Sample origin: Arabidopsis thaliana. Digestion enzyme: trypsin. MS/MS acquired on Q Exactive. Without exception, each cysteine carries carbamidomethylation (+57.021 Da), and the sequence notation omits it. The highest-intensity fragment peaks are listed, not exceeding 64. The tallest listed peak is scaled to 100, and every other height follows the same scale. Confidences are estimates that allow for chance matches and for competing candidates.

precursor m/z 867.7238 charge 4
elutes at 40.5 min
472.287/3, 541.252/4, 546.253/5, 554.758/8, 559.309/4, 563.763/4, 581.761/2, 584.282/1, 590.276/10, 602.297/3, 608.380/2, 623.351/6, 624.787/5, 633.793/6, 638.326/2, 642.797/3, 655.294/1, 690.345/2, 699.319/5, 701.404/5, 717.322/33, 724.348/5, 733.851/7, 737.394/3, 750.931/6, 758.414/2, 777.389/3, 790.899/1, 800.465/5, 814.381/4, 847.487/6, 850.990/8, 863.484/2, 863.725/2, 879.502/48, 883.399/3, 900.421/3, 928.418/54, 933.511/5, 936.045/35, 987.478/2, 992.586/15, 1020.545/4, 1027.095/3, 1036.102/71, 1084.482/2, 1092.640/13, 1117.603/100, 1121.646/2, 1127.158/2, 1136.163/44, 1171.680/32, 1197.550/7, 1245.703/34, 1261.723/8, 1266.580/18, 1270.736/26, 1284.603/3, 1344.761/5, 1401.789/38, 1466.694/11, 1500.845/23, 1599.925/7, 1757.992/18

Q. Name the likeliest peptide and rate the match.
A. HYVTTDPNPTASISILGTVVGVKPSPVVAAFSSR
Estimated probability: 99%

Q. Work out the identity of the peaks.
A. 554.758 [b10-H2O++], 559.309 [y11++], 563.763 [b10++], 584.282 [b5-H2O], 590.276 [b11-H2O++], 602.297 [b5], 623.351 [y12++], 633.793 [b12-H2O++], 638.326 [y6], 642.797 [b12++], 699.319 [b6-H2O], 701.404 [y14++], 717.322 [b6], 733.851 [b14-H2O++], 737.394 [y7], 750.931 [y15++], 800.465 [y16++], 814.381 [b7], 847.487 [y26+++], 850.990 [y17++], 879.502 [y18++], 900.421 [a8], 928.418 [b8], 933.511 [y9], 936.045 [y19++], 992.586 [y20++], 1020.545 [y10], 1027.095 [y21-H2O++], 1036.102 [y21++], 1092.640 [y22++], 1117.603 [y11], 1127.158 [y23-H2O++], 1136.163 [y23++], 1171.680 [y24++], 1197.550 [b11], 1245.703 [y12], 1261.723 [y26-H2O++], 1266.580 [b12-H2O], 1270.736 [y26++], 1284.603 [b12], 1344.761 [y13], 1401.789 [y14], 1466.694 [b14-H2O], 1500.845 [y15], 1599.925 [y16], 1757.992 [y18]

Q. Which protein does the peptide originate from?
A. Subtilisin-like protease SBT1.7 (SBT1.7, O65351), residues 459 to 492 (not unique: other genes encoding it, 4).

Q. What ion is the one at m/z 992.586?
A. Ion: y20++. m/z: 992.586. Corresponds to the last 20 residues (ILGTVVGVKPSPVVAAFSSR), charge 2+.

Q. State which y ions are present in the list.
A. y6, y7, y9, y10, y11, y12, y13, y14, y15, y16, y17, y18, y19, y20, y21, y22, y23, y24 and y26.